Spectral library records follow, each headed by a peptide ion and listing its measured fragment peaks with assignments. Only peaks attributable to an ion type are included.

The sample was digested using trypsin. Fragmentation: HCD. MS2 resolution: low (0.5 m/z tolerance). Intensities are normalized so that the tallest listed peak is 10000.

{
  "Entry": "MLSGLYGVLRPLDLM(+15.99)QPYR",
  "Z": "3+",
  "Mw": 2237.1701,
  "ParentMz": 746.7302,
  "m_z": [217.18,245.18,332.21,371.22,389.22,418.25,474.26,709.42,755.94,787.46,823.51,868.99,954.00,997.54,1054.08,1148.63],
  "rel": [10000,2328,555,707,803,611,530,348,442,1484,1331,1688,1079,3677,374,475],
  "assignment": ["a(2)","b(2)","b(3)","b(4)-H2O","b(4)","y(3)-NH3","a(5)","y(11)²⁺","b(14)-H2O²⁺","y(13)²⁺","y(6)","y(14)²⁺","y(16)²⁺","y(17)²⁺","y(18)²⁺","y(9)"]
}
Conf.: 0.99